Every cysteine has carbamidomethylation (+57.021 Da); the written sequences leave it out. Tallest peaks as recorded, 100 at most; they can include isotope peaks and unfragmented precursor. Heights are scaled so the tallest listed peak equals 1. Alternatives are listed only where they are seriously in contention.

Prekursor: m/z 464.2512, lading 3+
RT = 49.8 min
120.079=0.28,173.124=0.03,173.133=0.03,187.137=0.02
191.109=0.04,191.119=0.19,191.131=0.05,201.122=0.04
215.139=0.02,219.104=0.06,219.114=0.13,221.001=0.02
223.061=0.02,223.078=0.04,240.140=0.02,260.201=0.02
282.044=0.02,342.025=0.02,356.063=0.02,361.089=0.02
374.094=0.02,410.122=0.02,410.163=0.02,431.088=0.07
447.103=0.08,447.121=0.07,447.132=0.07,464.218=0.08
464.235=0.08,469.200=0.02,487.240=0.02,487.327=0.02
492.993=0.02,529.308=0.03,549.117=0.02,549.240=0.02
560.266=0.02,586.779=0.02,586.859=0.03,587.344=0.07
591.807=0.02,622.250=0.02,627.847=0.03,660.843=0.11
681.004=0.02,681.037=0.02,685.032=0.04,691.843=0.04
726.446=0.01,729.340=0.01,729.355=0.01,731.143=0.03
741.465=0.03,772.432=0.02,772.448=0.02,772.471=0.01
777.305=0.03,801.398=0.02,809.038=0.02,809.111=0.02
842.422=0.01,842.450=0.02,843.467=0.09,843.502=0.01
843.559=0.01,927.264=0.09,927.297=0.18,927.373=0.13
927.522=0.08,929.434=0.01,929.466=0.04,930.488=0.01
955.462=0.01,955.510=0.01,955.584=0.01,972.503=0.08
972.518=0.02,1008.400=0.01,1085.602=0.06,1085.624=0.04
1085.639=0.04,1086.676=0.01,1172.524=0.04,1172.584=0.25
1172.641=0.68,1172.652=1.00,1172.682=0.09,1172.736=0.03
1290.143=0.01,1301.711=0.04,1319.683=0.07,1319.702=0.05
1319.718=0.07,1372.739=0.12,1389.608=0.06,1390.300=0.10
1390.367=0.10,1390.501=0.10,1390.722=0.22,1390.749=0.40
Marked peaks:
1172.641  y10
1390.749  p
120.079  imm F
191.119  a2
219.114  b2
843.467  y7
1085.602  y9
1319.702  y11
1301.711  y11-H2O
529.308  y4
972.518  y8
772.432  y6
Top candidate: AFSLEADKVWPK
Est. probability: 0.98
Mods: none
Cleavages seen: 7 of 11
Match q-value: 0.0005
Taxon: Gossypium hirsutum
Observed mass: 1389.732 Da
Order taken from the database: D7-K8, V9-K12

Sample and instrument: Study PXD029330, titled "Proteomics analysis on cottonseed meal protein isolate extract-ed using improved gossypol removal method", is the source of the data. The analysed material came from Gossypium hirsutum. The study developed an alkaline extraction with an acidified ethanol gossypol-removal step to make a cottonseed meal protein isolate fit for human food. Label-free shotgun proteomics compared the isolate before and after gossypol removal, with three biological replicates each. Digestibility fractions from an in vitro pepsin and trypsin/chymotrypsin assay were also profiled. Sample details: material: cottonseed meal protein isolate; treatment: gossypol removal (phosphoric acid in ethanol). Proteins were subjected to digestion with trypsin. Note that the instrument was TripleTOF 6600.